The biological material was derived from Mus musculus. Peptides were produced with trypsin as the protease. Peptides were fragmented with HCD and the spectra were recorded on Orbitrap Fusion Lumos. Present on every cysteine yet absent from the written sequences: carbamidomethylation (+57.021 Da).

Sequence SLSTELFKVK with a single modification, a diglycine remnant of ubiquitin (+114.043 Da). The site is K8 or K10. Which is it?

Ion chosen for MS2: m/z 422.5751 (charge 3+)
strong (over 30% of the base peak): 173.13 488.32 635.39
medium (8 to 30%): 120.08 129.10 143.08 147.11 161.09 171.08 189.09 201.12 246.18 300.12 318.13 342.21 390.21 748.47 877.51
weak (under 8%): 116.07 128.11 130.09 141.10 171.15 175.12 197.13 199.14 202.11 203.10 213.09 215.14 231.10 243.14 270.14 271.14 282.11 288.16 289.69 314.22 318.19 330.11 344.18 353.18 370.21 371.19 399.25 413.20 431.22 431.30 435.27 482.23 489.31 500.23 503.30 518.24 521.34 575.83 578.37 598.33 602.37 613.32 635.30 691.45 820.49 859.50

K8 accounts for y1 at 147.11 and y2 at 246.18, which K10 cannot do. Modified at K8: SLSTELFK[GG]VK.

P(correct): 99%
What each peak is: 147.11 = y1 | 246.18 = y2 | 488.32 = y3 | 635.39 = y4 | 748.47 = y5 | 877.51 = y6 | 201.12 = b2 | 288.16 = b3 | 518.24 = b5 | 129.10 = y1-H2O | 130.09 = y1-NH3 | 859.50 = y6-H2O | 270.14 = b3-H2O | 371.19 = b4-H2O | 500.23 = b5-H2O | 613.32 = b6-H2O | 173.13 = a2 | 161.09 = int. ST-CO | 171.08 = int. ST-H2O | 189.09 = int. ST | 203.10 = int. TE-CO | 213.09 = int. TE-H2O | 231.10 = int. TE | 300.12 = int. STE-H2O | 314.22 = int. K[GG]V-CO | 318.13 = int. STE | 342.21 = int. K[GG]V | 344.18 = int. TEL | 390.21 = int. FK[GG] | 431.22 = int. LSTE | 503.30 = int. LFK[GG] | 602.37 = int. LFK[GG]V | 120.08 = imm(F)